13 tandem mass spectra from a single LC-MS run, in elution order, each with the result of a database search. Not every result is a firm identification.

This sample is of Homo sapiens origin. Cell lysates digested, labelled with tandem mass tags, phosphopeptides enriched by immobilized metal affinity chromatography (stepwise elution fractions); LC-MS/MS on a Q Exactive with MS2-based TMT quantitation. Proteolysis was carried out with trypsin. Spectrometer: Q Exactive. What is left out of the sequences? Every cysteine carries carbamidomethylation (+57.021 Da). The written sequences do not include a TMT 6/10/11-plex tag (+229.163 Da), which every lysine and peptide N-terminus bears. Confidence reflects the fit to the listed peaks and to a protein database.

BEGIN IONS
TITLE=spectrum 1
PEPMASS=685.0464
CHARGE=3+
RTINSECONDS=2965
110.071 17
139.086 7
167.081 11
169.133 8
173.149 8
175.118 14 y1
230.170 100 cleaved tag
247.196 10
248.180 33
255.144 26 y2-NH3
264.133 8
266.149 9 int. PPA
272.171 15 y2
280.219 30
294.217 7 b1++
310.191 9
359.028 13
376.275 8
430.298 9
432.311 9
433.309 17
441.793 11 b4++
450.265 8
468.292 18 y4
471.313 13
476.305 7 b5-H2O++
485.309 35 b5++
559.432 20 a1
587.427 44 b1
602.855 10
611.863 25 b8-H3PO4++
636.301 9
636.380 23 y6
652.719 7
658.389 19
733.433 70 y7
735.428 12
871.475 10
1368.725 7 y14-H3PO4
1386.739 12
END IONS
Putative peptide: KPPTSPSS[Phospho]PPAPVPR
Probability: 75%
Not ruled out: KPPTS[Phospho]PSSPPAPVPR - 10%; KPPTSPS[Phospho]SPPAPVPR - 10%
Protein's organism: Homo sapiens

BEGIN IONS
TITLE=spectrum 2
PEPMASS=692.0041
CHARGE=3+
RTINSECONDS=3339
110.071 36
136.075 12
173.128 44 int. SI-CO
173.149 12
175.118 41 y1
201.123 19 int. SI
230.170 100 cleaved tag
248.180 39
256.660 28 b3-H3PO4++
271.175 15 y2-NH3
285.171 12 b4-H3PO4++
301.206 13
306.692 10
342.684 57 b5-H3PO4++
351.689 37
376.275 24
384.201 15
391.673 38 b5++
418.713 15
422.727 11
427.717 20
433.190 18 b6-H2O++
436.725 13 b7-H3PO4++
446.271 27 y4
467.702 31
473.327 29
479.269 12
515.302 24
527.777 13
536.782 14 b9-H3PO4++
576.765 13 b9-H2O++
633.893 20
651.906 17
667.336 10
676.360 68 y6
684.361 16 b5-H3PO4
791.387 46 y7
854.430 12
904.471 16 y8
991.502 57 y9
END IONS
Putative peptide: RGS[Phospho]GDTSISIDTEASIR
Probability: 99%
Formula: C78[13C]4H142N24[15N]O35P | Bond coverage: 7 of 16 | Protein's organism: Homo sapiens

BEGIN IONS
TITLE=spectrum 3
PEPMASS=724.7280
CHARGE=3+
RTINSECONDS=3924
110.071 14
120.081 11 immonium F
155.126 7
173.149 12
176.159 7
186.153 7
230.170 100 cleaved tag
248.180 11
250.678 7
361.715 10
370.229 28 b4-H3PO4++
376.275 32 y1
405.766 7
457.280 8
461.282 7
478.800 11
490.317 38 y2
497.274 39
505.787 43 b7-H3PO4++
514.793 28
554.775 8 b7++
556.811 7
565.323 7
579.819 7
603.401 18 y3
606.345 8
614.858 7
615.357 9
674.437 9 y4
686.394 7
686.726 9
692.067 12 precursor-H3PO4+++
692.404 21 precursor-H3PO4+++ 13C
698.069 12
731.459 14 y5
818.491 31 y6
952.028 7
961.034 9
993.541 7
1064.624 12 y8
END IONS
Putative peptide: RRQS[Phospho]VGDFVSGALNK
Probability: 99%
Formula: C85[13C]8H157N26[15N]2O29P | Bond coverage: 7 of 14 | Protein's organism: Homo sapiens

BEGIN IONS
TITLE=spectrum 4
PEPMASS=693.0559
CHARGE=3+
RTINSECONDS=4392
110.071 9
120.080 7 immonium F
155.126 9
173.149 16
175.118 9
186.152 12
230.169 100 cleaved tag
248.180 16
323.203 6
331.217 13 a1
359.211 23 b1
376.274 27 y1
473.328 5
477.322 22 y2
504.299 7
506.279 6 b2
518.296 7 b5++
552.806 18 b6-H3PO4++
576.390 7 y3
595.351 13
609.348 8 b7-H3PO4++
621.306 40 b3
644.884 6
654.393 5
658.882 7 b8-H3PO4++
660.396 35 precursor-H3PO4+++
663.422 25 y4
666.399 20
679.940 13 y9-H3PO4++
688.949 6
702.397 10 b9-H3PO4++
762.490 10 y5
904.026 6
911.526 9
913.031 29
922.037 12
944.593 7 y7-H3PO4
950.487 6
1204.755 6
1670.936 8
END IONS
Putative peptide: EFDGKS[Phospho]LVSVTK
Probability: 99%
Formula: C82[13C]12H157N17[15N]3O29P | Bond coverage: 9 of 11

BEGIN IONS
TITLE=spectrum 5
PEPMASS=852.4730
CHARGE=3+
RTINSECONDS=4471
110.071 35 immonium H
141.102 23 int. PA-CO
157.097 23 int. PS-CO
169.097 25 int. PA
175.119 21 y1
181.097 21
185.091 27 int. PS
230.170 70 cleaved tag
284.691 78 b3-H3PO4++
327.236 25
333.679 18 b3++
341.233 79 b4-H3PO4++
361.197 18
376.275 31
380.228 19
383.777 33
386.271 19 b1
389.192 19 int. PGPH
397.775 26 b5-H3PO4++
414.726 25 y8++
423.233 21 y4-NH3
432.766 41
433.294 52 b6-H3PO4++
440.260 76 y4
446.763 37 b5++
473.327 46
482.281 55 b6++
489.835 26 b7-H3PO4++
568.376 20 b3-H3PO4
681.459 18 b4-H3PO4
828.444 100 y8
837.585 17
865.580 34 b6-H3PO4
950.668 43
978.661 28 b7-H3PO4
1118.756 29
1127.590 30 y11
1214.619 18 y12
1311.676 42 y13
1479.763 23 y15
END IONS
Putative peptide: RLS[Phospho]LLALPAPSPTTPGPHPPAR
Probability: 99%
Formula: C110[13C]4H189N31[15N]O32P | Bond coverage: 11 of 21 | Protein's organism: Homo sapiens

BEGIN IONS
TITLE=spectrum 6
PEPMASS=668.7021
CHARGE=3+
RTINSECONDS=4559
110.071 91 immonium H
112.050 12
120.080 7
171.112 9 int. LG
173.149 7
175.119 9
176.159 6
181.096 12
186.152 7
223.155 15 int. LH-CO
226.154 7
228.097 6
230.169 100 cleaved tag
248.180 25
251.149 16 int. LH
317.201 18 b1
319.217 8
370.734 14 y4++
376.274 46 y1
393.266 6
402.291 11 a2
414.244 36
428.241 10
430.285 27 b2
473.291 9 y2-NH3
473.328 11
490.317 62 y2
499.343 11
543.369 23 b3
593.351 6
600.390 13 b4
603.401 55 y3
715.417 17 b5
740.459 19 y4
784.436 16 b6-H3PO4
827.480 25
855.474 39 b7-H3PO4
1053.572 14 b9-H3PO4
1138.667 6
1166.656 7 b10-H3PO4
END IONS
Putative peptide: SLLGDS[Phospho]APTLHLNK
Probability: 98%
Formula: C80[13C]8H149N20[15N]2O28P | Bond coverage: 9 of 13 | Protein's organism: Homo sapiens

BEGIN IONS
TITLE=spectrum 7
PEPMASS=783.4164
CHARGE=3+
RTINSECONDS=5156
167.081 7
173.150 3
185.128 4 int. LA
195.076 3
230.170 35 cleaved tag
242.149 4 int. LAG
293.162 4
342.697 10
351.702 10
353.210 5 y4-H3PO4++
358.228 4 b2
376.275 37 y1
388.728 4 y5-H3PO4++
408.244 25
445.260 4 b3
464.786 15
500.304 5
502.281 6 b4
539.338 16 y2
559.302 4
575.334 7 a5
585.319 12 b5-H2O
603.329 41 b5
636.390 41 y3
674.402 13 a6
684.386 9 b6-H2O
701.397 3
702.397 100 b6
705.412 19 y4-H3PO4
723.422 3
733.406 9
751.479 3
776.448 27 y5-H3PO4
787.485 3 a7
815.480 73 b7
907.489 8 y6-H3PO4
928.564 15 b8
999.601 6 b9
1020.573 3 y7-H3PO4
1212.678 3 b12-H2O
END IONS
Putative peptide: GASGTVLLAGSSLMAS[Phospho]PYK
Probability: 99%
Formula: C95[13C]8H173N22[15N]2O33PS | Bond coverage: 11 of 18 | Protein's organism: Homo sapiens

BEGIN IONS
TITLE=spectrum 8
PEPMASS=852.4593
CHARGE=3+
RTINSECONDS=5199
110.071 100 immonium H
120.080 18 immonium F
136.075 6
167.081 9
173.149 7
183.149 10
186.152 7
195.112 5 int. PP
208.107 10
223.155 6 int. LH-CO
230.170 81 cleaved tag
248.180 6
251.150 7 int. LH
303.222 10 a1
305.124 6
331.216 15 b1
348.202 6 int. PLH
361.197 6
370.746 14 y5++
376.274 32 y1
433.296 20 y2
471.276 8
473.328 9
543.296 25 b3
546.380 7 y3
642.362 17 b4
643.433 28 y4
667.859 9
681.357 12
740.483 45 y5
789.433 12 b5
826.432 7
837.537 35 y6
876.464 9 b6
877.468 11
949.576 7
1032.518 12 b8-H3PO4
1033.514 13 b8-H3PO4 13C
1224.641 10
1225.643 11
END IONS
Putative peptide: TPDVFSSS[Phospho]PLHLQPPPLGK
Probability: 70%
Not ruled out: TPDVFSS[Phospho]SPLHLQPPPLGK - 25%
Protein's organism: Homo sapiens

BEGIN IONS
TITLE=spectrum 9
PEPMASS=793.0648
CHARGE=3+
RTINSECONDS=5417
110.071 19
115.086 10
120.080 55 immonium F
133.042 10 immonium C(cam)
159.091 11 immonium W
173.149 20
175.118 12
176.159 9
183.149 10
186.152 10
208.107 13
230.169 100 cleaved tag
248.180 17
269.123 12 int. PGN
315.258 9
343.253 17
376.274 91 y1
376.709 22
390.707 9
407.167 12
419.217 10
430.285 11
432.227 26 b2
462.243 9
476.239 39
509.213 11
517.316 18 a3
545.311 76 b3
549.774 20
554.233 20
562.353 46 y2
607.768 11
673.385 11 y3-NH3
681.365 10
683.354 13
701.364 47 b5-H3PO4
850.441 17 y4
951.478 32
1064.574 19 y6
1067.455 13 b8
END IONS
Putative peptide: DSLSS[Phospho]PGNFVLTCQWK
Probability: 75%
Not ruled out: DSLS[Phospho]SPGNFVLTCQWK - 15%
Protein's organism: Homo sapiens

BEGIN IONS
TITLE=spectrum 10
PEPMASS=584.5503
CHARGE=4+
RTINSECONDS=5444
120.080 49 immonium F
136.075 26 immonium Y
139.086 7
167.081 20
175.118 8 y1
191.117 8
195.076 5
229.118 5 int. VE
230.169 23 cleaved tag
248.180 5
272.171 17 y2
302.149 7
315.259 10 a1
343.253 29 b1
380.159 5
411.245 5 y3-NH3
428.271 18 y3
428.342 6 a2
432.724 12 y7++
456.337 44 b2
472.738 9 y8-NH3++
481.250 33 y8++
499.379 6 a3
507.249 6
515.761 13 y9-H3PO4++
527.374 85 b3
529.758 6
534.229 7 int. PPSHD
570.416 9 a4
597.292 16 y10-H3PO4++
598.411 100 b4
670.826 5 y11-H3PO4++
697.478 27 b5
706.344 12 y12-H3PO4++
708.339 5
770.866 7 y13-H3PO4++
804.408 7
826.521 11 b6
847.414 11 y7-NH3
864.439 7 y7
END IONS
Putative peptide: LLAAVEAFYS[Phospho]PPSHDRPR
Probability: 99%
Formula: C100[13C]4H161N27[15N]O31P | Bond coverage: 11 of 17 | Protein's organism: Homo sapiens

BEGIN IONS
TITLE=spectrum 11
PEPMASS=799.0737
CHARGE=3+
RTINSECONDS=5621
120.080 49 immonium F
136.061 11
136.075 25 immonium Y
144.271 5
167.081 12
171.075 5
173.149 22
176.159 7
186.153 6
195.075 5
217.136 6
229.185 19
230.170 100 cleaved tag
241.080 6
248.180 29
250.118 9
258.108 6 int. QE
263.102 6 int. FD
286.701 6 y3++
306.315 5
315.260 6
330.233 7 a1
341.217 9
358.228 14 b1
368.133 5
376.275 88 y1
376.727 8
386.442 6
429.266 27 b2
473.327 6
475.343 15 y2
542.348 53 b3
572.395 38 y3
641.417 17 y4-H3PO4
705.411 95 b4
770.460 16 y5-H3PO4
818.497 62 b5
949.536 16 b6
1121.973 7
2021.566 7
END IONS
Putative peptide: QALYLMFDTSQES[Phospho]PVK
Probability: 98%
Formula: C99[13C]8H170N21[15N]2O34PS | Bond coverage: 9 of 15 | Protein's organism: Homo sapiens

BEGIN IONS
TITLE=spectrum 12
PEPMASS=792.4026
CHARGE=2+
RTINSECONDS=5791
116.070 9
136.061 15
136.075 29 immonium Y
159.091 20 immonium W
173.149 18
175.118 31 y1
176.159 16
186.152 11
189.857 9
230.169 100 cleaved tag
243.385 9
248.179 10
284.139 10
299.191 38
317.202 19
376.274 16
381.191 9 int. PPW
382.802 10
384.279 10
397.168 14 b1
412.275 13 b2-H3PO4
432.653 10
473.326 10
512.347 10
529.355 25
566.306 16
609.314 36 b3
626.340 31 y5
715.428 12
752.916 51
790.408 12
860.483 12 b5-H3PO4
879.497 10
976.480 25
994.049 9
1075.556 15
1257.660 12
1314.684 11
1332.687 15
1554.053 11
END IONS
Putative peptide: S[Phospho]IVWYPPWAR
Probability: 60%
Not ruled out: SIVWY[Phospho]PPWAR - 40%
Protein's organism: Homo sapiens

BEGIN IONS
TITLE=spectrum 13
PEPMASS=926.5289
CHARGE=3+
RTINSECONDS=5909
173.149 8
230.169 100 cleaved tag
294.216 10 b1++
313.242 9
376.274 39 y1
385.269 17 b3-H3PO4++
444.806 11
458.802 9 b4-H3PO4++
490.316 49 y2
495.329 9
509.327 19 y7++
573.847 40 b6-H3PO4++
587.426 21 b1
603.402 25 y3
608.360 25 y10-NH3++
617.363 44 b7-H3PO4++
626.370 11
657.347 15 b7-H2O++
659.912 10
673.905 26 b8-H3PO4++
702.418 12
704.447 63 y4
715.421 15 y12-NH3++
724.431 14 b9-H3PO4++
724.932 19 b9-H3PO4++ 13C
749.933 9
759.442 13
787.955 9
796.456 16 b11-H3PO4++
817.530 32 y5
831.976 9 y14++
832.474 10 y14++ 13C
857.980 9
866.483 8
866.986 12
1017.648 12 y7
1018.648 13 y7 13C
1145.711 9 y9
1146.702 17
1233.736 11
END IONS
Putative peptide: KLS[Phospho]FTESLTSGASLLTLNK
Probability: 98%
Formula: C113[13C]12H213N25[15N]3O39P | Bond coverage: 9 of 18 | Protein's organism: Homo sapiens